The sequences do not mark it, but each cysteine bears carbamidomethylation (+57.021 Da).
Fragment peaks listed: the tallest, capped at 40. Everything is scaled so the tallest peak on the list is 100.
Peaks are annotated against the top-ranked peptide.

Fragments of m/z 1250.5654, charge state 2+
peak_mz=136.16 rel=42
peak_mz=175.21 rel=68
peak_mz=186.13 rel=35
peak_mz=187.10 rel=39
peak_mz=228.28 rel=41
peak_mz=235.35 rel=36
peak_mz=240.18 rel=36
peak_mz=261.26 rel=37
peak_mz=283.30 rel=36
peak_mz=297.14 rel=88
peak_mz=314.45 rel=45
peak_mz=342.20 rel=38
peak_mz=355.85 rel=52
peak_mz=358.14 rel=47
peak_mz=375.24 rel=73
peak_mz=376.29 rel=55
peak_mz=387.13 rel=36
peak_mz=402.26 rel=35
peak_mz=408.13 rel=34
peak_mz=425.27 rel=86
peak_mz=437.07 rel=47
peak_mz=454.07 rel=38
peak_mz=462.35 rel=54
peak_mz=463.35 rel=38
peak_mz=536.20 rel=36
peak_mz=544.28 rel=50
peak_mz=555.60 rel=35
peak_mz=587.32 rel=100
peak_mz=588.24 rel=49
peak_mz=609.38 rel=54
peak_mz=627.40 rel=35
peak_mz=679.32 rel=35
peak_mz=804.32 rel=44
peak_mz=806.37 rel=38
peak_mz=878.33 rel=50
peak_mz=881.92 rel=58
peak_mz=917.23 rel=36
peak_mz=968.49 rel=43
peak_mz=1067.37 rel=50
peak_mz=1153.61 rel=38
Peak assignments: 375.24 (y3); 462.35 (y4); 609.38 (y5); 1067.37 (y9); 968.49 (y18^2); 437.07 (b4)
Hits:
1) YSGEQPAGAQPFSLDDLDFSPMK | 90%
Calculated monoisotopic mass: 2499.1264 Da | Explained intensity: 17% | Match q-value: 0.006 | Residues the ladder does not order: Y1-E4, P6-L14, D15-D18, P21-K23

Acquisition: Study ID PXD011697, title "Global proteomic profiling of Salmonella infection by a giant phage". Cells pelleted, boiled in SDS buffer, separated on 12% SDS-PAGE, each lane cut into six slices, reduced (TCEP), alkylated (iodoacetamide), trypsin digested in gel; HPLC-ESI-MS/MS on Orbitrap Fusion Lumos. The sample: organism: Salmonella enterica serovar Typhimurium; material: cells; medium: M9CA medium with glucose. The protein sample was treated with trypsin for digestion. The instrument was Orbitrap Fusion Lumos. Fragment tolerance: 0.5 m/z.